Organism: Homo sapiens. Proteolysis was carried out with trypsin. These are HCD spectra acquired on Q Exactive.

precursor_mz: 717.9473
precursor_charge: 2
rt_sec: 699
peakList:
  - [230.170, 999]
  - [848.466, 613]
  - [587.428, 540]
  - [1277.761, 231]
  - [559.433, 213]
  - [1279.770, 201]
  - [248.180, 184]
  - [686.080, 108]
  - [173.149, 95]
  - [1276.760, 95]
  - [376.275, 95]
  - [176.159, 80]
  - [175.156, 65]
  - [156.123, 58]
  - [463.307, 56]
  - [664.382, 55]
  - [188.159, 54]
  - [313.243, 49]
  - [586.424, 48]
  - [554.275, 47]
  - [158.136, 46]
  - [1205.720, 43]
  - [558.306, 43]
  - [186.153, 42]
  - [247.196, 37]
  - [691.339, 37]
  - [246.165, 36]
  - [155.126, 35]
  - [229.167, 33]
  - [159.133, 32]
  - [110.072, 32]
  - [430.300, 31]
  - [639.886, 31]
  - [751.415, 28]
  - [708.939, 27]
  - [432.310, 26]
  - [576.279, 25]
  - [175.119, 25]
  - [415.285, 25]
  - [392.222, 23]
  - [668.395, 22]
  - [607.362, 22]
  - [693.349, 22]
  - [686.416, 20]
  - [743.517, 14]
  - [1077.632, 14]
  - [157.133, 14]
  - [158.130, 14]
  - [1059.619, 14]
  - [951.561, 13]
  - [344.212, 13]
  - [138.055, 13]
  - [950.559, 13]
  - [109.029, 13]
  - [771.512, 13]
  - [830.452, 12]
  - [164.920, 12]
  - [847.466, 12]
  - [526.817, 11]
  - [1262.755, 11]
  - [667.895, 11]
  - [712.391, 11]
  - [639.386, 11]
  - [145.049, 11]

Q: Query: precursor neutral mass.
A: 1433.880 Da, calculated as (m/z − 1.00728) × 2.

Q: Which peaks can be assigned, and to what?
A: 376.275 [y1 +K[TMT6plex]]; 463.307 [y2 +S]; 607.362 [y4 +GS]; 664.382 [y5 +G]; 751.415 [y6 +S]; 848.466 [y7 +P]; 587.428 [b1 +[TMT6plex]-K[TMT6plex]]; 771.512 [b3 +PS]; 1059.619 [b7]; 830.452 [y7-H2O]; 559.433 [a1]; 743.517 [a3]; 708.939 [p-H2O++]; 230.170 [intact tag]

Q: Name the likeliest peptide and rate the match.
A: [TMT6plex]-K[TMT6plex]PSGGSSK[TMT6plex] - 99%

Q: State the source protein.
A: Heterochromatin protein 1-binding protein 3 (HP1BP3, Q5SSJ5), residues 518 to 525.

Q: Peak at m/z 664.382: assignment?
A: m/z 664.382 is assigned as y5, that is, the last 5 residues (GGSSK), charge 1+.